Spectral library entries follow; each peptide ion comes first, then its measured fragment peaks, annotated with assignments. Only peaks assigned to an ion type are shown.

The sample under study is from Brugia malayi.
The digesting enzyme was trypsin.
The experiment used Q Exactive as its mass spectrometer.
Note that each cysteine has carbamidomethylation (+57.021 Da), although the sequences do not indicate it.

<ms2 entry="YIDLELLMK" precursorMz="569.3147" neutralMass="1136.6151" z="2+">
<mzs>136.075 249.159 861.472 201.123 229.118 358.159 277.154 278.152 129.102 147.112 471.244 243.133 974.557 130.086 392.179 391.235 215.138 746.446</mzs>
<intensities>100 52 38 24 18 15 8 8 8 7 7 7 5 5 5 5 4 4</intensities>
<annotation>"immonium Y" "a2" "y7" "internal-ID-28" "internal-ID" "internal-DLE" "b2" "y2" "y1-18" "y1" "internal-IDLE" "internal-LE" "y8" "y1-17" "b3" "y3" "internal-LE-28" "y6"</annotation>
</ms2>
Estimated confidence: high, 99%

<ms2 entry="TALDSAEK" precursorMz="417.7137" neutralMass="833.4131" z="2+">
<mzs>145.096 662.330 173.091 549.248 733.366 434.222 147.112 129.101 130.085 258.142 229.117 276.154 157.132 185.054 102.054 347.190 256.091 159.075 201.122 408.706 298.137 201.086 358.180 316.148 274.101 203.065 331.669 286.175 288.117 185.127</mzs>
<intensities>100 85 58 29 17 15 14 13 12 11 10 7 6 5 5 4 4 4 4 3 3 3 3 3 3 3 3 2 2 2</intensities>
<annotation>"a2" "y6" "b2" "y5" "y7" "y4" "y1" "y1-18" "y1-17" "y2-18" "internal-LD" "y2" "internal-AL-28" "internal-DS-18" "immonium E" "y3" "internal-DSA-18" "internal-SA" "internal-LD-28" "parent-18(2+)" "internal-LDS-18" "internal-AE" "y7-18(2+)" "internal-LDS" "internal-DSA" "internal-DS" "y6(2+)" "b3" "internal-SAE" "internal-AL"</annotation>
</ms2>
Estimated confidence: high, 99%

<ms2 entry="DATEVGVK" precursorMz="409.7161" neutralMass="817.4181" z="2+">
<mzs>159.076 147.113 632.360 129.102 130.086 187.071 303.202 402.271 231.097 400.711 531.313 246.181 203.102 102.055 201.123 387.187 213.087 513.302 270.108 157.097 316.684 307.679 288.119 211.107 286.139 228.171 343.197 229.118</mzs>
<intensities>100 47 46 33 28 28 27 27 20 20 16 15 14 8 8 7 7 6 6 5 5 5 4 4 4 4 4 4</intensities>
<annotation>"a2" "y1" "y6" "y1-18" "y1-17" "b2" "y3" "y4" "internal-TE" "parent-18(2+)" "y5" "y2" "internal-TE-28" "immonium E" "internal-EV-28" "internal-TEVG" "internal-TE-18" "y5-18" "b3-18" "internal-VG" "y6(2+)" "y6-18(2+)" "b3" "internal-EV-18" "internal-EVG" "y2-18" "y7-18(2+)" "internal-EV"</annotation>
</ms2>
Estimated confidence: high, 99%

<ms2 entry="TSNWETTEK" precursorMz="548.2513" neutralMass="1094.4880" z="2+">
<mzs>161.093 130.087 147.113 129.103 907.416 189.087 793.371 607.294 159.092 102.055 478.251 276.156 258.145 539.247 994.443 377.204</mzs>
<intensities>100 72 65 59 53 52 47 46 45 44 39 33 28 23 23 22</intensities>
<annotation>"a2" "y1-17" "y1" "y1-18" "y7" "b2" "y6" "y5" "immonium W" "immonium E" "y4" "y2" "y2-18" "parent-18(2+)" "y8" "y3"</annotation>
</ms2>
Estimated confidence: high, 99%